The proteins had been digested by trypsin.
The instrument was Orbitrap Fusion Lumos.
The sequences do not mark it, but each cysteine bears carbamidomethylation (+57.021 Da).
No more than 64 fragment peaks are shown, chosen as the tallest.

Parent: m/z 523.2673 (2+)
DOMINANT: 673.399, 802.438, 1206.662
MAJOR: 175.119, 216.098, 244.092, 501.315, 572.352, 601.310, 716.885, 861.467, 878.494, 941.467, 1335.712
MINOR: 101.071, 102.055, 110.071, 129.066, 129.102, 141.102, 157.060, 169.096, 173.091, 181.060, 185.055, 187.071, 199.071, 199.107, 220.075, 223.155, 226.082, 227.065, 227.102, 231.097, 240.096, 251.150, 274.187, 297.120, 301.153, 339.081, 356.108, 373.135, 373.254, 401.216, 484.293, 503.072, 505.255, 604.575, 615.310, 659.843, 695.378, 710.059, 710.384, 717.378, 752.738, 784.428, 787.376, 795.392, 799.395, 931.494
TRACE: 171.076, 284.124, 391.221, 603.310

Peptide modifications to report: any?
No, there is none to report.

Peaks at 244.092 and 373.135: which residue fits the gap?
The gap amounts to 129.043; the matching residue is glutamate (E) at residue mass 129.043.

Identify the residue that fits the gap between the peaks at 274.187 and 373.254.
That is a gap of 99.067, so it matches valine (V) (residue mass 99.068).

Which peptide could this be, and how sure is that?
NEETAQVVR (99%)

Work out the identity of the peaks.
101.07,imm(Q)
102.06,imm(E)
173.09,int(TA)
175.12,y1
216.10,a2
226.08,b2-18
227.07,b2-17
231.10,int(ET)
244.09,b2
274.19,y2
301.15,int(TAQ)
356.11,b3-17
373.14,b3
373.25,y3
484.29,y4-17
501.32,y4
572.35,y5
673.40,y6
784.43,y7-18
802.44,y7

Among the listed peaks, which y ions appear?
y1, y2, y3, y4, y5, y6 and y7.

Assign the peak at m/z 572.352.
m/z 572.352: y5, the last 5 residues (AQVVR), charge 1+.

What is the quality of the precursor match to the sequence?
The m/z should be 523.2673 in theory, so the error is +0.1 ppm.